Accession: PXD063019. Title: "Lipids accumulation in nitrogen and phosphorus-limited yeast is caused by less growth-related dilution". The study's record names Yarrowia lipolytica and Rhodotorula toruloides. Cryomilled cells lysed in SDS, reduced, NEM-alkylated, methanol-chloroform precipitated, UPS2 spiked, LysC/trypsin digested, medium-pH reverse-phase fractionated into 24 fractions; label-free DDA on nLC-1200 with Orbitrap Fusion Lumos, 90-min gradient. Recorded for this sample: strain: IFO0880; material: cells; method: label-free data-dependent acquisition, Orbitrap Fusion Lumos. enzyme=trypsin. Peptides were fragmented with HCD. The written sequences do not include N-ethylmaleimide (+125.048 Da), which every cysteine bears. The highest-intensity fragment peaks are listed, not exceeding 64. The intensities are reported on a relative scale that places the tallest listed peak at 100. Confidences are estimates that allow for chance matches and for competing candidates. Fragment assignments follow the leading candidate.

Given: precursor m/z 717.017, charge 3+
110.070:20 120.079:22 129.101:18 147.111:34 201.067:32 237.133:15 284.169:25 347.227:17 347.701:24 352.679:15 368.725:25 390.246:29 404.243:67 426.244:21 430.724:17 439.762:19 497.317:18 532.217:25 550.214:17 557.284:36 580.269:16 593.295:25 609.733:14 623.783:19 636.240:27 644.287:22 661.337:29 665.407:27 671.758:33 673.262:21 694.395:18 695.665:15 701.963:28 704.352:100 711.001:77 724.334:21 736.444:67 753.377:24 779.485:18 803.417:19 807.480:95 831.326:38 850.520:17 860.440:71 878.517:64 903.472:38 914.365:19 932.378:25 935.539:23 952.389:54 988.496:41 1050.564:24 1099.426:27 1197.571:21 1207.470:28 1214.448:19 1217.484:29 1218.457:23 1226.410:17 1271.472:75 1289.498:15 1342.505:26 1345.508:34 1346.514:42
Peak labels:
ion	m/z
imm H	110.070
imm F	120.079
y1-H2O	129.101
y1	147.111
b10 2+	580.269
b11 2+	623.783
b5	644.287
y13 2+	661.337
y15 2+	753.377
y9	903.472
Assignment: DLFMHPSPPHSPSLAATESK (0.90)
Mods: none; Formula: C95H145N25O30S; Calculated monoisotopic mass: 2148.0310 Da; Explained intensity: 12%; Cleavages seen: 5 of 19; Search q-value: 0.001; Taxon: Rhodotorula toruloides